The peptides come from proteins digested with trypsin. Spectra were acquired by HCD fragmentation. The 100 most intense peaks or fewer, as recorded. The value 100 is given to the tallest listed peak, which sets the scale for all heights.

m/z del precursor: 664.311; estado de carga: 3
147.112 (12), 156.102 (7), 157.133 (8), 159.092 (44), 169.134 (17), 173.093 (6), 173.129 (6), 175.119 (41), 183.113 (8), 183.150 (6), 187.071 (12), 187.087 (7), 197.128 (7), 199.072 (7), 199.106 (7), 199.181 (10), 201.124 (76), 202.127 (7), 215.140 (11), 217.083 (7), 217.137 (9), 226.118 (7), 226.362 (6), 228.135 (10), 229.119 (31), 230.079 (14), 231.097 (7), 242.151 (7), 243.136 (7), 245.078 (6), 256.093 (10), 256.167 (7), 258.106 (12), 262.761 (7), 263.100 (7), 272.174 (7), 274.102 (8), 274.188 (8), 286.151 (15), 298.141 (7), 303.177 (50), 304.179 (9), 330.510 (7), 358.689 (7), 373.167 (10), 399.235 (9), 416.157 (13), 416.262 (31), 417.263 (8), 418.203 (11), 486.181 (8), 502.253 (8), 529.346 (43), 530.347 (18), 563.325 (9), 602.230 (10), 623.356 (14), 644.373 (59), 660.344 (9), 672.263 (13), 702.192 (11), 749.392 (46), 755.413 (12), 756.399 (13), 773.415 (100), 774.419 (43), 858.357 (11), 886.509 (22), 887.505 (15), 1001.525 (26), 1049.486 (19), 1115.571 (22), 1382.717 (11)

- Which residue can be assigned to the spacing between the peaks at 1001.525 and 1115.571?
  The residue mass of asparagine (N) is 114.043, which matches the gap of 114.046.

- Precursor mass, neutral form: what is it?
  By the relation M = (m/z − 1.00728) × 3, M is 1989.911 Da.

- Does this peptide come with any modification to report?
  None.

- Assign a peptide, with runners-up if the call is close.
  1) GSEETWWNDIEDIIQR, 0.99

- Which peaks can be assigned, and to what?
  {"175.119": "y1", "303.177": "y2", "416.262": "y3", "529.346": "y4", "644.373": "y5", "773.415": "y6", "1001.525": "y8", "1115.571": "y9", "274.102": "b3", "286.151": "y2-17", "399.235": "y3-17", "256.093": "b3-18", "486.181": "b5-18", "672.263": "b6-18", "199.072": "int SE-18", "201.124": "int DI-28", "215.140": "int IE-28", "217.083": "int SE", "229.119": "int DI", "230.079": "int ND", "231.097": "int ET", "242.151": "int IQ", "243.136": "int IE", "245.078": "int ED", "373.167": "int WW", "416.157": "int WND", "159.092": "imm W", "202.127": "int DI-28 isotope", "304.179": "y2 isotope", "417.263": "y3 isotope", "530.347": "y4 isotope", "774.419": "y6 isotope"}